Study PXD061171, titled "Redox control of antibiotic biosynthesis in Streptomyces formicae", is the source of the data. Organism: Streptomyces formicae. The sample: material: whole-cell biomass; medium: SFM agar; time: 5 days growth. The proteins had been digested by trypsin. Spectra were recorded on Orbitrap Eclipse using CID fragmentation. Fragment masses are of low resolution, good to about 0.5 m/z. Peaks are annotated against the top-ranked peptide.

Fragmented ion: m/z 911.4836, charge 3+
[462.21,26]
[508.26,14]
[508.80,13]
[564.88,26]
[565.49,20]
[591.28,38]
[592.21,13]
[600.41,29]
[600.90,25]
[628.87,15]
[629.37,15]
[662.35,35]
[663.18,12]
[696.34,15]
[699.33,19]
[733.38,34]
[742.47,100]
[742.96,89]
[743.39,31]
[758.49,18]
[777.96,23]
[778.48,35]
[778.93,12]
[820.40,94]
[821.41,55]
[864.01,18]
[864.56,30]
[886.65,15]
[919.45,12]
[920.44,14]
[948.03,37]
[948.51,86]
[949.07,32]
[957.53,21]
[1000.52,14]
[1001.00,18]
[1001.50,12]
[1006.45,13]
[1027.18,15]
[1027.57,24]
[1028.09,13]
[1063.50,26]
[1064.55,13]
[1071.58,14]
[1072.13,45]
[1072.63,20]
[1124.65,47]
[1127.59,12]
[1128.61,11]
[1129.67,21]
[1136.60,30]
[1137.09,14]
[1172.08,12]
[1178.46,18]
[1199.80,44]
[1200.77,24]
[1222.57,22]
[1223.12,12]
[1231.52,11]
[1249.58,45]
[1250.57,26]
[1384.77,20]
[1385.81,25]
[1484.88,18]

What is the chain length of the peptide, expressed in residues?
24 residues.

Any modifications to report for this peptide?
Yes, it carries a TMTpro tag on the N-terminus.

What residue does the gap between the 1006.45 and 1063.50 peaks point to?
A residue mass of 57.02, that of glycine (G), matches the observed gap of 57.05.

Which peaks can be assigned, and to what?
m/z 462.21: y4
m/z 591.28: y5
m/z 592.21: y5 isotope
m/z 662.35: y6
m/z 663.18: y6 isotope
m/z 733.38: y7
m/z 742.47: b11^2
m/z 758.49: b4
m/z 777.96: b12^2
m/z 820.40: y8
m/z 821.41: y8 isotope
m/z 864.01: b14^2
m/z 886.65: b5
m/z 919.45: y9
m/z 948.03: b16-18^2
m/z 957.53: b16^2
m/z 1000.52: b17^2
m/z 1006.45: y10
m/z 1027.18: b18-18^2
m/z 1063.50: y11
m/z 1064.55: y11 isotope
m/z 1071.58: b19^2
m/z 1136.60: b20^2
m/z 1178.46: y12
m/z 1199.80: b8
m/z 1200.77: b8 isotope
m/z 1249.58: y13
m/z 1250.57: y13 isotope
m/z 1384.77: b10

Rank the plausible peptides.
[TMTpro]-VQLLQELAGQVADGSVSAAEATDR
Confidence: confident
Other contenders: none close

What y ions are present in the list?
y4, y5, y6, y7, y8, y9, y10, y11, y12 and y13.

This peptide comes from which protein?
Putative DNA-binding protein (KY5_4075c, A0A291QCA2), residues 73 to 96.

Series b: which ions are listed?
b4, b5, b8, b10, b11, b12, b14, b16, b17, b19 and b20.

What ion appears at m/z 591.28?
Assignment for m/z 591.28: y5, i.e. the last 5 residues (EATDR), charge 1+.